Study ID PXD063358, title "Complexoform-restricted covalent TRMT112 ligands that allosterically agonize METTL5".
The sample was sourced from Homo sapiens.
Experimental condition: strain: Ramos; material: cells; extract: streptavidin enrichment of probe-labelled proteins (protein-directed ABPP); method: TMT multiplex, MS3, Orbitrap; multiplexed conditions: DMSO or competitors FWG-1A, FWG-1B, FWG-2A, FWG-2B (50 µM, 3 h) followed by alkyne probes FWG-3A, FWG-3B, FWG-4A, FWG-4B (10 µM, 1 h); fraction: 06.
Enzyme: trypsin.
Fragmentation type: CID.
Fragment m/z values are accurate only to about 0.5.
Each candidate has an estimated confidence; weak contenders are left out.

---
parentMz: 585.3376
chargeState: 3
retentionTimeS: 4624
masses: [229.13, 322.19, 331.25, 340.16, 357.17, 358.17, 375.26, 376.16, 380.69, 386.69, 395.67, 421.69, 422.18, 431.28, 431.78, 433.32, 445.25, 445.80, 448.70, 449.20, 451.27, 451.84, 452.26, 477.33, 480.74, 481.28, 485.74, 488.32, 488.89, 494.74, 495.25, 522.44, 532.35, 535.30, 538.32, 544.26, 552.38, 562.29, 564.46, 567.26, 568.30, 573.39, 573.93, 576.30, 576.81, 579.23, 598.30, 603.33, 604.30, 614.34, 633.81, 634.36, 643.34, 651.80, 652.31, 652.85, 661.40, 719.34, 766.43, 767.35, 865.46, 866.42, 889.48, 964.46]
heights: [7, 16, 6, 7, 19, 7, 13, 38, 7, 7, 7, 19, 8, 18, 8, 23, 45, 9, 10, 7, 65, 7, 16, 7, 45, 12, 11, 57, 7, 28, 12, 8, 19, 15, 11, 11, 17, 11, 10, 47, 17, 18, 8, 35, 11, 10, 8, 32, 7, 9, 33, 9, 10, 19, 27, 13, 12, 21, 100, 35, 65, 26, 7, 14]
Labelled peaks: 375.26 is y(3) +SIR, 488.32 is y(4) +L, 603.33 is y(5) +D, 766.43 is y(6) +Y, 865.46 is y(7) +V, 433.32 is y(7)^2, 964.46 is y(8) +V, 532.35 is b(2) +K(tmtpro)V, 331.25 is b(3)^2 +E, 395.67 is b(4)^2 +E, 889.48 is b(5) +V, 445.25 is b(5)^2, 494.74 is b(6)^2 +V, 576.30 is b(7)^2 +Y, 633.81 is b(8)^2 +D, 357.17 is y(3)-18, 538.32 is y(9)-18^2, 643.34 is b(3)-18, 485.74 is b(6)-18^2, 661.40 is b(3) or y(11)^2, 604.30 is y(5) M+1, 767.35 is y(6) M+1, 866.42 is y(7) M+1
Best match: K(tmtpro)VEEVVYDLSIR [0.75] / (tmtpro)-KVEEVVYDLSIR [0.20]
Taxon: Homo sapiens
Neutral mass: 1752.991 Da